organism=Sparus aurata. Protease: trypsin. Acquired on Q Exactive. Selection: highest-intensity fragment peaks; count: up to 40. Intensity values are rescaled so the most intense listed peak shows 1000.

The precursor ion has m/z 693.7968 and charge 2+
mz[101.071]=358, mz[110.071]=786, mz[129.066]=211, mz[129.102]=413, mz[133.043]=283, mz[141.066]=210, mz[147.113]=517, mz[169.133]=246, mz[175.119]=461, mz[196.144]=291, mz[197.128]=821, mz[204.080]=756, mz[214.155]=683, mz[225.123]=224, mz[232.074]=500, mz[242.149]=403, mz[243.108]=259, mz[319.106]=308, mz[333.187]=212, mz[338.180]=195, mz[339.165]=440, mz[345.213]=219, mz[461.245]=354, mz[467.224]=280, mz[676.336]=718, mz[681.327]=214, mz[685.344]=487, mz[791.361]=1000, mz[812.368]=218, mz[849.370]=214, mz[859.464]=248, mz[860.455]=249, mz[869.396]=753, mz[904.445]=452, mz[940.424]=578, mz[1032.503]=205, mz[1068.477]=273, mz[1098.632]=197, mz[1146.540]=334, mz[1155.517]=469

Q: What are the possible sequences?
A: C(cam)ASQAGMNAYGTR
Conf.: 99%
Other possibilities: none in contention

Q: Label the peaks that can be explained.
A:
101.071  imm Q
133.043  a1
175.119  y1
204.080  a2
232.074  b2
319.106  b3
333.187  y3
681.327  y6
812.368  y7
869.396  y8
940.424  y9
1068.477  y10
1155.517  y11

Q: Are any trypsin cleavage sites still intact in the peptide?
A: Zero.

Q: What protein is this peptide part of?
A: Calponin (cnn2, A0A671UK19), residues 172 to 184.

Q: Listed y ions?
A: y1, y3, y6, y7, y8, y9, y10 and y11.